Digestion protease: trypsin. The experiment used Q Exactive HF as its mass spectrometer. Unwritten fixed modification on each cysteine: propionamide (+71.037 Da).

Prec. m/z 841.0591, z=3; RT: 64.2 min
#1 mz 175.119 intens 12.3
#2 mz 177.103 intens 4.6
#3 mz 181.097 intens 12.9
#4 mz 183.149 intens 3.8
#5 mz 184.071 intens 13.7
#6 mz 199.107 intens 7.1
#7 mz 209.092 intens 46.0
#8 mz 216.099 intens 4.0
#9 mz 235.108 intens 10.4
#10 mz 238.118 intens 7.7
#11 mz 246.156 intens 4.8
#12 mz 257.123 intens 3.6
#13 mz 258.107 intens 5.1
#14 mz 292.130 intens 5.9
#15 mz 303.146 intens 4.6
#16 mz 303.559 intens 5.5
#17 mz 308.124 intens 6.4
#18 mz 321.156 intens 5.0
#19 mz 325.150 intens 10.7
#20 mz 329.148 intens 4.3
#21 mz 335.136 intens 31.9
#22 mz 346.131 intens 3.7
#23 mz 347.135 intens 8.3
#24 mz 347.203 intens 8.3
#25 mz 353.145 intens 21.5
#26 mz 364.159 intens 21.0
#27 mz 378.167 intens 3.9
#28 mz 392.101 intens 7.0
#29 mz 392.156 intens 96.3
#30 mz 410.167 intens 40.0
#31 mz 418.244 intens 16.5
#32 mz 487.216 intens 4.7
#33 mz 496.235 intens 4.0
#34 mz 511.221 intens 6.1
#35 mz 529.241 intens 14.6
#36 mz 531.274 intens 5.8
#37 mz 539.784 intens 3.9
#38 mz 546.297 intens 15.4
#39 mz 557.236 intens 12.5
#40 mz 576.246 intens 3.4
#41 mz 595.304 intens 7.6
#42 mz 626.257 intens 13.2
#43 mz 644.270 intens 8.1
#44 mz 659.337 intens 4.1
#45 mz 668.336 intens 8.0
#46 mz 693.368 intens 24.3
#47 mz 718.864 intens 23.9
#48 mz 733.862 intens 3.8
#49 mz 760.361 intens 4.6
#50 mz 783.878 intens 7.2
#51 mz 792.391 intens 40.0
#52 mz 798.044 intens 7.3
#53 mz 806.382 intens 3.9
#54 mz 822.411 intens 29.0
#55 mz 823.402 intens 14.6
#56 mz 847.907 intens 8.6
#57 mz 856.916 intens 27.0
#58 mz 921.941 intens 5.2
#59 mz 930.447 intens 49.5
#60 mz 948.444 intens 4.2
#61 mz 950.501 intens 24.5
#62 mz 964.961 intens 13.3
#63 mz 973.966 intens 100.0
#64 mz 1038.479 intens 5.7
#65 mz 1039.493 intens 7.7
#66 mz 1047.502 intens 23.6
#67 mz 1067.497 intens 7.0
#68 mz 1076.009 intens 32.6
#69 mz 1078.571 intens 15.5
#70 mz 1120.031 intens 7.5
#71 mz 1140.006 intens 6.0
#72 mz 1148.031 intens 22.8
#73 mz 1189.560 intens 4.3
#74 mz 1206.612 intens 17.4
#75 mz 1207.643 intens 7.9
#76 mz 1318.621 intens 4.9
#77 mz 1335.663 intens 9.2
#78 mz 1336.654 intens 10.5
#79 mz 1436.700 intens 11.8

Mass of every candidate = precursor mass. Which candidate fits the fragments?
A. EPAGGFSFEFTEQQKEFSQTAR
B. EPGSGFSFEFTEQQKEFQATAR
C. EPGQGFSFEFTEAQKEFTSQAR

B fits best. Matched b and y ions: 4 for A, 22 for B and 3 for C.

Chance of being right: 99%
Peak labels: [(973.966, "y16 2+"), (930.447, "y15 2+"), (209.092, "b2-H2O"), (792.391, "y13 2+"), (410.167, "b5-H2O"), (1076.009, "y18 2+"), (822.411, "y7"), (856.916, "y14 2+"), (950.501, "y8"), (693.368, "y6"), (718.864, "y12 2+"), (1047.502, "y17 2+"), (1148.031, "y20 2+"), (353.145, "b4-H2O"), (1206.612, "y10"), (418.244, "y4"), (1078.571, "y9"), (546.297, "y5"), (964.961, "y16-H2O 2+"), (557.236, "b6-H2O"), (175.119, "y1"), (1436.700, "y12"), (235.108, "int FS"), (1335.663, "y11"), (847.907, "y14-H2O 2+"), (347.203, "y3"), (644.270, "b7-H2O"), (668.336, "y11 2+"), (595.304, "y10-NH3 2+"), (798.044, "y21 3+"), (783.878, "y13-NH3 2+"), (199.107, "a2"), (1067.497, "y18-NH3 2+"), (511.221, "int FSFE"), (292.130, "int SGF"), (531.274, "y9-NH3 2+"), (921.941, "y15-NH3 2+"), (258.107, "int EQ"), (246.156, "y2"), (487.216, "int TEQQ"), (659.337, "y11-H2O 2+"), (378.167, "int EFT"), (539.784, "y9 2+"), (257.123, "int QQ")]